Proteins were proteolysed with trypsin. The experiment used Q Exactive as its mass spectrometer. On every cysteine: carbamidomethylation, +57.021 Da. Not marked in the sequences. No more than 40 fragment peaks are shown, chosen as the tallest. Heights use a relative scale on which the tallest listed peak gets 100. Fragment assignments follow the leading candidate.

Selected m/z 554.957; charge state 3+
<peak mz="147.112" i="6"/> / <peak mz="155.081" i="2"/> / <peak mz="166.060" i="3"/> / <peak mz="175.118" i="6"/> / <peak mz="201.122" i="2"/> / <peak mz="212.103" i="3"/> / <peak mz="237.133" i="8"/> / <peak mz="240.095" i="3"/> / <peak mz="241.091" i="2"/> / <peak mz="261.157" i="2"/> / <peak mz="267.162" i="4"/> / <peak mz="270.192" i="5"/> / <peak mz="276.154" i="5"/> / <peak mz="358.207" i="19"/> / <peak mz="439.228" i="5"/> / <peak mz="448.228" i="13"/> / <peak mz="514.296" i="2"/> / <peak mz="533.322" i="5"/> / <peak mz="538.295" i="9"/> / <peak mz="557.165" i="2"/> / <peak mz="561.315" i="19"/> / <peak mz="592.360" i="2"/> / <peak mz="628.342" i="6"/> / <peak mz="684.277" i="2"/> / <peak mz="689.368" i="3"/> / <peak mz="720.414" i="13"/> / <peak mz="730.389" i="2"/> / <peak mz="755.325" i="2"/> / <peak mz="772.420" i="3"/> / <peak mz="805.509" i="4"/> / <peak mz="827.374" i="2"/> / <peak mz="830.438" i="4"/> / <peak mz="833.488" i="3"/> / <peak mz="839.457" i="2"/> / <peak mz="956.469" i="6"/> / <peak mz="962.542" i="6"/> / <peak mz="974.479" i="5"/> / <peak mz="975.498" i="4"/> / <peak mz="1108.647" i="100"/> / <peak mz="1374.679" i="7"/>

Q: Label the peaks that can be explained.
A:
- y1+, 147.112
- internal GPG, 212.103
- b2+, 237.133
- y2+, 261.157
- y3+, 358.207
- b5+, 448.228
- y4+, 514.296
- b6+, 561.315
- y5+, 628.342
- b7+, 689.368
- y7+, 830.438
- y9-H2O+, 956.469
- y9+, 974.479

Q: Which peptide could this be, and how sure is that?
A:
  VHGPGIQSGTTNK[Formyl]PNK (90%)